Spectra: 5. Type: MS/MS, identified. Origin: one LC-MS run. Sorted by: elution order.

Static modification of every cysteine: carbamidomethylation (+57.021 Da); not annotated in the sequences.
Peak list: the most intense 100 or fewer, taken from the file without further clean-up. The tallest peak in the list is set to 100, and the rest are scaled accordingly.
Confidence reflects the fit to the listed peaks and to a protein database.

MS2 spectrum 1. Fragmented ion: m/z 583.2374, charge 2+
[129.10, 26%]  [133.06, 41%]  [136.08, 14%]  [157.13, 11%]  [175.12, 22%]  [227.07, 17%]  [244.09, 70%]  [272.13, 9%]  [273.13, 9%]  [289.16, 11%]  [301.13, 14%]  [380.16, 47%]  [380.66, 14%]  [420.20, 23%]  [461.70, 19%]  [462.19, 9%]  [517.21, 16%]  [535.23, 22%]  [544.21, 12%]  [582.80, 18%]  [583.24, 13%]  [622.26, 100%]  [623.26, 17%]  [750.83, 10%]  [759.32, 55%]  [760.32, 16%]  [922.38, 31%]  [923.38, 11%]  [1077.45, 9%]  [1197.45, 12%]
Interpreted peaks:
136.08,Imm-Y
175.12,y1
227.07,b2-NH3
244.09,b2
272.13,y2-NH3
273.13,int(YH-CO)
289.16,y2
301.13,int(YH)
380.16,y6^2+
380.66,y6^2+ isotope
420.20,y3
461.70,y7^2+
517.21,y4-H2O
535.23,y4
544.21,b4
622.26,y5
623.26,y5 isotope
759.32,y6
760.32,y6 isotope
922.38,y7
923.38,y7 isotope
Sequences that fit:
1) DQYHSDMNR (0.99)
Elemental formula: C46H68N16O18S
Mass error: -1.3 ppm
Intensity explained: 79%
Bonds covered: 7 of 8
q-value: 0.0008
Order not shown by the fragments: D1-Q2

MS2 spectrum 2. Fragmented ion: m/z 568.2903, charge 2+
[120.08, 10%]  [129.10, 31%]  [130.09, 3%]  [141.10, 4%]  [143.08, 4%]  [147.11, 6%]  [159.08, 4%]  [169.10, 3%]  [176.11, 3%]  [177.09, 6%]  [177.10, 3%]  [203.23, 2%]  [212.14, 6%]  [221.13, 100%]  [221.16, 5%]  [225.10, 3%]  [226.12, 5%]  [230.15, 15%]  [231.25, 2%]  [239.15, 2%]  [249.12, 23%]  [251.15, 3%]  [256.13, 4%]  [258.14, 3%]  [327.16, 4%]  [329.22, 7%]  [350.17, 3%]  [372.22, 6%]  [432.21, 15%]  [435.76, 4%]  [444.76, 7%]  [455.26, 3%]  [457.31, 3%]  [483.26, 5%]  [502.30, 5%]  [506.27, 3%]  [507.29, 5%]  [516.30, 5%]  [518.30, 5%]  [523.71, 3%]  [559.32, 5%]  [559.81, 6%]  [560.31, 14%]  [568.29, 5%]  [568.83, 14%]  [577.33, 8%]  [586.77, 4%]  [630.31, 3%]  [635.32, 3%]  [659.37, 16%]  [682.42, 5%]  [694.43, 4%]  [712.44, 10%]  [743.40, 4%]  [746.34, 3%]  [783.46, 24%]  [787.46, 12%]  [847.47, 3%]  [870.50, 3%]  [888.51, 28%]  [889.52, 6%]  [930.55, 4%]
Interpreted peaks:
129.10,y1-H2O
130.09,y1-NH3
141.10,a2
147.11,y1
169.10,b2
256.13,b3
258.14,y2-NH3
372.22,y3
483.26,y4-H2O
568.29,p^2+
630.31,y5
635.32,b6
743.40,y6
746.34,b7-H2O
Sequences that fit:
1) PASHIEEPQK (0.90)
Elemental formula: C49H78N14O17
Mass error: -0.8 ppm
Intensity explained: 16%
Bonds covered: 7 of 9
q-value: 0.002
Order not shown by the fragments: P1-A2, P8-Q9

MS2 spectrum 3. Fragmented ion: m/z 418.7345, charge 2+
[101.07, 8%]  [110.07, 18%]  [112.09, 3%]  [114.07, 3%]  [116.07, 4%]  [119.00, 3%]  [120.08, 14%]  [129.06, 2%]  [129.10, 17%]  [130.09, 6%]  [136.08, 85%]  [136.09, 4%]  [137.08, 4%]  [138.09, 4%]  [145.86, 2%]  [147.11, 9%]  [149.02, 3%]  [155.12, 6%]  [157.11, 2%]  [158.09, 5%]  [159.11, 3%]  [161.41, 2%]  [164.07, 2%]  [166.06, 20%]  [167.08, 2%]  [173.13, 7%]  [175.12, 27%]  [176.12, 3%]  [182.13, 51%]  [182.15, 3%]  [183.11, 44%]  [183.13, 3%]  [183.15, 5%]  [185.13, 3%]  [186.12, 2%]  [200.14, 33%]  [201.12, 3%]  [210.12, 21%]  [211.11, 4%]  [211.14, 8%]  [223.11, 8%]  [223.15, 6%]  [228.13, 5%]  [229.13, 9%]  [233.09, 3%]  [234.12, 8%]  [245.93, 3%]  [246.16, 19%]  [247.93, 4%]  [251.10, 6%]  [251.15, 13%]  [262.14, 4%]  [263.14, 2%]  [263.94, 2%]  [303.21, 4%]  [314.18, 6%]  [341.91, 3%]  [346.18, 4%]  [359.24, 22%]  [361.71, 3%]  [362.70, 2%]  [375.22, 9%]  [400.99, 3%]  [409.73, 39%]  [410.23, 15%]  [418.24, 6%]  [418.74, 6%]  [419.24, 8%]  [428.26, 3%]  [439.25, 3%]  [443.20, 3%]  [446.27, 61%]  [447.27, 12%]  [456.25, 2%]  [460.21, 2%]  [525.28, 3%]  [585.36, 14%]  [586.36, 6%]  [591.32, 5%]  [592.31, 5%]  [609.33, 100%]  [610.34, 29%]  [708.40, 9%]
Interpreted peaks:
101.07,a1
112.09,Imm-R-NH3
136.08,Imm-Y
137.08,Imm-Y isotope
157.11,y1-H2O
158.09,y1-NH3
173.13,int(SI-CO)
175.12,y1
176.12,y1 isotope
183.11,int(SI-H2O)
185.13,int(IA)
200.14,a2
201.12,int(SI)
210.12,b2-H2O
211.11,b2-NH3
223.11,int(YS-CO)
228.13,b2
229.13,y2-NH3
233.09,int(YS-H2O)
246.16,y2
251.10,int(YS)
359.24,y3
409.73,p-H2O^2+
410.23,p-H2O^2+ isotope
418.74,p^2+
428.26,y4-H2O
446.27,y4
447.27,y4 isotope
592.31,y5-NH3
609.33,y5
610.34,y5 isotope
708.40,y6
Sequences that fit:
1) QVYSIAR (0.99)
Elemental formula: C37H61N11O11
Mass error: -0.9 ppm
Intensity explained: 65%
Bonds covered: 6 of 6
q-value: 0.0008
Order not shown by the fragments: none

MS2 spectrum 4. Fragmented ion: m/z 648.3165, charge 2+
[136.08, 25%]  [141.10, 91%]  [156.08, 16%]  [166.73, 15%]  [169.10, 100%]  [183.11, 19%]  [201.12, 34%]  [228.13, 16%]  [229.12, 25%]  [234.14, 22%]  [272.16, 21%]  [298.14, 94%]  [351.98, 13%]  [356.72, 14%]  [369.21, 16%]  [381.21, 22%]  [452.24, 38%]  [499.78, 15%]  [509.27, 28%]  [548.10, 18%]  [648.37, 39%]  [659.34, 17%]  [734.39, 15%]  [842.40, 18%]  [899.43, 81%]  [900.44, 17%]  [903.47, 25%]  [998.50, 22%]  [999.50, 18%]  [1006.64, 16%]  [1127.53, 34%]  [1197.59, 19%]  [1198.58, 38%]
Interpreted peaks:
141.10,a2
169.10,b2
201.12,int(EV-CO)
229.12,int(EV)
234.14,y2
298.14,b3
381.21,y3
509.27,y5
842.40,y8
899.43,y9
998.50,y10
999.50,y10 isotope
1127.53,y11
1198.58,y12
Sequences that fit:
1) PAEVGGFEGAFSK (0.99)
Elemental formula: C59H86N14O19
Mass error: -0.7 ppm
Intensity explained: 63%
Bonds covered: 8 of 12
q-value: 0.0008
Order not shown by the fragments: G6-E8, G9-A10, S12-K13

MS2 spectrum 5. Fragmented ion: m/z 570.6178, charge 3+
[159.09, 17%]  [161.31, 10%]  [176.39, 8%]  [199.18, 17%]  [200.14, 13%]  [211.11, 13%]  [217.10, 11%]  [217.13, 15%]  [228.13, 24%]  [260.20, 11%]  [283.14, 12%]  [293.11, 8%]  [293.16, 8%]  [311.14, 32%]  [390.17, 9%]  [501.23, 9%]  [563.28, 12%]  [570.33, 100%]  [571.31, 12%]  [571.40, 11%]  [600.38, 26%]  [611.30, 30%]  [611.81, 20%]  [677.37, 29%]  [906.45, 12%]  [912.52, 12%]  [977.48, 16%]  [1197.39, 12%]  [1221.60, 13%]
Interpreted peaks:
200.14,a2
211.11,b2-NH3
228.13,b2
563.28,y4-NH3
611.30,y10^2+
611.81,y10^2+ isotope
677.37,y5
906.45,y7
977.48,y8
1221.60,y10
Sequences that fit:
1) VQFNPFADNPNYRK (0.90)
Elemental formula: C78H112N22O22
Mass error: -0.3 ppm
Intensity explained: 35%
Bonds covered: 5 of 13
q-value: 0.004
Order not shown by the fragments: V1-Q2, F3-N4, P5-F6, D8-N9, P10-K14

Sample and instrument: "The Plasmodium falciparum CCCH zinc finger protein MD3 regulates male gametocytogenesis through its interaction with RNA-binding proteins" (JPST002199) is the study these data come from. The study asks how the CCCH zinc finger protein MD3 controls male gametocyte development in Plasmodium falciparum. Proximity labelling (BioID) of MD3 in gametocytes, followed by mass spectrometry of the biotinylated proteins, was used to map its interaction network. enzyme=trypsin. The fragmentation method was HCD.